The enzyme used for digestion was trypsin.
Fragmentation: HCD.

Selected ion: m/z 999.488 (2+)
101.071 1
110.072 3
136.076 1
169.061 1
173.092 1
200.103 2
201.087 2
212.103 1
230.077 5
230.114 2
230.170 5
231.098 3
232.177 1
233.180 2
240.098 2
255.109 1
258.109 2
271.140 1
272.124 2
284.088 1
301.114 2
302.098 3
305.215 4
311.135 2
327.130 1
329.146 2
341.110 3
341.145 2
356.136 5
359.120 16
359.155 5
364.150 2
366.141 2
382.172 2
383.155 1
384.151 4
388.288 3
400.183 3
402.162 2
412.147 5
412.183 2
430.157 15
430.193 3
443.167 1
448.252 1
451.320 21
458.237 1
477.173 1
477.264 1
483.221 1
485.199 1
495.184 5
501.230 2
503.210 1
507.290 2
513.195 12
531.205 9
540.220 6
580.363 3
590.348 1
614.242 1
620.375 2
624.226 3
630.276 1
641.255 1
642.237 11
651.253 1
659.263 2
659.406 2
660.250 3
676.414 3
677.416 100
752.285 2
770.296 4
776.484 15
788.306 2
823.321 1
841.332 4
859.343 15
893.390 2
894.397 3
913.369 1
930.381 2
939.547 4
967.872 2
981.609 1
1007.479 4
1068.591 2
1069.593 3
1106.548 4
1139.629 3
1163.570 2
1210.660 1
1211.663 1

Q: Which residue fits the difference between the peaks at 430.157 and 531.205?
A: For a gap of 101.048, the match is threonine (T), with residue mass 101.048.

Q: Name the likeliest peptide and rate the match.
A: [Acetyl]-SGDGATEQAAEYVPEK[TMTpro]
Reliability: very high, 99%

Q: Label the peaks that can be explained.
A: y1+ at 451.32, y2+ at 580.36, y3+ at 677.42, y4+ at 776.48, y5+ at 939.55, y6+ at 1068.59, y7+ at 1139.63, y8+ at 1210.66, b3+ at 302.10, b4+ at 359.12, b5+ at 430.16, b6+ at 531.21, b7+ at 660.25, b8+ at 788.31, b9+ at 859.34, b10+ at 930.38, y3-H2O+ at 659.41, b2-H2O+ at 169.06, b3-H2O+ at 284.09, b4-H2O+ at 341.11, b5-H2O+ at 412.15, b6-H2O+ at 513.20, b7-H2O+ at 642.24, b8-H2O+ at 770.30, b9-H2O+ at 841.33, a5+ at 402.16, a6+ at 503.21, internal AT at 173.09, internal QA at 200.10, internal AE at 201.09, internal GAT-H2O at 212.10, internal GDG at 230.08, internal GAT at 230.11, internal TE at 231.10, internal EQ-H2O at 240.10, internal EQ at 258.11, internal QAA at 271.14, internal AAE at 272.12, internal GDGA at 301.11, internal EQA-H2O at 311.14, internal EQA at 329.15, internal TEQ-H2O at 341.15, internal TEQ at 359.16, internal AEY at 364.15, internal EQAA at 400.18, internal ATEQ at 430.19, immonium Q at 101.07, immonium Y at 136.08, intact tag at 305.22, y6+ M+1 at 1069.59, y8+ M+1 at 1211.66